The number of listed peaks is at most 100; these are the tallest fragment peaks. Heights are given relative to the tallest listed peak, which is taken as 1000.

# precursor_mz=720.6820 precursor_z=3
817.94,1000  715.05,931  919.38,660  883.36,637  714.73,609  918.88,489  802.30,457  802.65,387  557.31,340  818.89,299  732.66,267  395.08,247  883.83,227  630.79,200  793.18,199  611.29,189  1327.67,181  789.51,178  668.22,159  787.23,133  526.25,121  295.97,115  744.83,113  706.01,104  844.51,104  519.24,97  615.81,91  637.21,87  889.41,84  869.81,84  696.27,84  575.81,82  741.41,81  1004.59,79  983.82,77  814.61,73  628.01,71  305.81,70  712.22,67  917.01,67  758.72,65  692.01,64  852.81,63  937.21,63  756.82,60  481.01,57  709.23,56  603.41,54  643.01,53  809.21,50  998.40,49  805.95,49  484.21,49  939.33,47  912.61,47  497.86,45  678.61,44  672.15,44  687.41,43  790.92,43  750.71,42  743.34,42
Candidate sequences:
#1 C(cam)YAMGIENAIHIDDPALEK - very strong, 99%
Modified residues: carbamidomethylation on C1; Calculated monoisotopic mass: 2159.0027 Da; Mass error: +9.9 ppm; Explained intensity: 58%; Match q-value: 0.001; Species: Desulfobacula toluolica; Stretches of unproven order: C1-Y2, E7-N8, P15-K19
Assignments: 557.31 is y5, 672.15 is y6, 787.23 is y7, 519.24 is y9++, 575.81 is y10++, 611.29 is y11++, 732.66 is y13++, 789.51 is y14++, 817.94 is y15++, 883.36 is y16++, 919.38 is y17++, 395.08 is b3, 526.25 is b4, 696.27 is b6, 939.33 is b8, 630.79 is b11++, 687.41 is b12++, 744.83 is b13++, 802.30 is b14++, 998.40 is b18-H2O++, 295.97 is a2, 668.22 is y12++ or a6, 715.05 is precursor-H2O+++

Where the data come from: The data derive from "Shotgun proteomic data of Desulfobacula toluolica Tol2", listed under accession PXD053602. The origin of the sample is Desulfobacula toluolica Tol2. Sample details: strain: Tol2; material: cells. The digestion used trypsin. Run on Bruker Daltonics amaZon series. Fragment tolerance: 0.5 m/z.